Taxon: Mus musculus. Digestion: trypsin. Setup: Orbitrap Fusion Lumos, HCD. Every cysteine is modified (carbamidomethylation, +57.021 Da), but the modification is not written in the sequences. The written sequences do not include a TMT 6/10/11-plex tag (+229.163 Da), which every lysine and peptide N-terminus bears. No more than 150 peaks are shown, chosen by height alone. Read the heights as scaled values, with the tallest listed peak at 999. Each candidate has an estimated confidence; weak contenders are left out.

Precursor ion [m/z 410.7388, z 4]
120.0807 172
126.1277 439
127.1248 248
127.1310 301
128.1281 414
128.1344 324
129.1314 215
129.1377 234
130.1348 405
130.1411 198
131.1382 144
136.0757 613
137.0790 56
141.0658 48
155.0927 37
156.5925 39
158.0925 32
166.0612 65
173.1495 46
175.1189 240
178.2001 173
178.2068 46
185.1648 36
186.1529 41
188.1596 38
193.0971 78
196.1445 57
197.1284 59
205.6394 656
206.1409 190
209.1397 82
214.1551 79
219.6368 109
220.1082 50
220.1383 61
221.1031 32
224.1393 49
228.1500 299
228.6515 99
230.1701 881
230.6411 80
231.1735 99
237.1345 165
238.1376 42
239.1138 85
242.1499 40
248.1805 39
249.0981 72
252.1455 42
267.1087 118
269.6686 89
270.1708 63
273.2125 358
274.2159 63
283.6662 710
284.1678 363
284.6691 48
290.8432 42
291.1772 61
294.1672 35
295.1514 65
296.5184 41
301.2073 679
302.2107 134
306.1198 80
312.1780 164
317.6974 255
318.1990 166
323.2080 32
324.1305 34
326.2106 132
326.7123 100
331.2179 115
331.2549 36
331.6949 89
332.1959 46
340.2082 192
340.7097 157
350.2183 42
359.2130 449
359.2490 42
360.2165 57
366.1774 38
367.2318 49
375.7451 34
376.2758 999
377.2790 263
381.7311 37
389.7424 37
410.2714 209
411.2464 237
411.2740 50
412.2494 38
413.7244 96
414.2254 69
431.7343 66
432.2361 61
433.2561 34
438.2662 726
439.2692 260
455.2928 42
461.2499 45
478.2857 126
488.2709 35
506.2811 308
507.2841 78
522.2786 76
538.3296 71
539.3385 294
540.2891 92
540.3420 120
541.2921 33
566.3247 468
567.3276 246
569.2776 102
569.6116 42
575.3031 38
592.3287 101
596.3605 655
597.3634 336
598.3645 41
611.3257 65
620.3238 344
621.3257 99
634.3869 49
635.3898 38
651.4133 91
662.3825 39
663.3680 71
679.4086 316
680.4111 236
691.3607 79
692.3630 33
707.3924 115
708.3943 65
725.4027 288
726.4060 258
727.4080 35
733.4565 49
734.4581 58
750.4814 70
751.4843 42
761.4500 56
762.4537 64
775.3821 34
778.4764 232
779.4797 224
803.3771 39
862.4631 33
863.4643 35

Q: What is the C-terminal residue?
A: Lysine, written K.

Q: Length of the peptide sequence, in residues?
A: Its length is 10 residues.

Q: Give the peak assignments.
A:
y1: 376.2758
y2: 539.3385
y3: 596.3605
y4: 725.4027
y5: 862.4631
y5^2: 431.7343
b1: 301.2073
b2: 438.2662
b2^2: 219.6368
b3: 566.3247
b3^2: 283.6662
b4: 679.4086
b4^2: 340.2082
b5: 778.4764
b5^2: 389.7424
y1-NH3: 359.2490
y4-H2O: 707.3924
b4-NH3: 662.3825
b4-NH3^2: 331.6949
b5-NH3: 761.4500
a1: 273.2125
a3: 538.3296
a4: 651.4133
a5: 750.4814
internal VH-CO: 209.1397
internal QL-CO: 214.1551
internal VH: 237.1345
internal HE-CO: 239.1138
internal QL: 242.1499
internal HE-H2O: 249.0981
internal HE: 267.1087
internal HEG-H2O: 306.1198
internal HEG: 324.1305
internal LVH: 350.2183
internal VHE: 366.1774
Imm-Y: 136.0757
whole tag: 230.1701
reporter ion: 126.1277
reporter ion: 127.1248
reporter ion: 127.1310
reporter ion: 128.1281
reporter ion: 128.1344
reporter ion: 129.1314
reporter ion: 129.1377
reporter ion: 130.1348
reporter ion: 130.1411
reporter ion: 131.1382
Imm-Y iso1: 137.0790
b2^2 iso1: 220.1383
whole tag iso1: 231.1735
internal VH iso1: 238.1376
a1 iso1: 274.2159
b3^2 iso1: 284.1678
b3^2 iso2: 284.6691
b1 iso1: 302.2107
b4-NH3^2 iso1: 332.1959
b4^2 iso1: 340.7097
y1 iso1: 377.2790
y5^2 iso1: 432.2361
b2 iso1: 439.2692
y2 iso1: 540.3420
b3 iso1: 567.3276
y3 iso1: 597.3634
y3 iso2: 598.3645
b4 iso1: 680.4111
y4-H2O iso1: 708.3943
y4 iso1: 726.4060
y4 iso2: 727.4080
a5 iso1: 751.4843
b5 iso1: 779.4797
y5 iso1: 863.4643

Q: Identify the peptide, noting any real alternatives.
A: AHQLVHEGYK (99%)
Likely co-fragmented peptide: EFNAEVHR (3+, m/z 410.89): y1 175.1189, y2 312.1780, y3 411.2464, b2 506.2811, y4 540.2891, y5 611.3257, b3 620.3238, b4 691.3607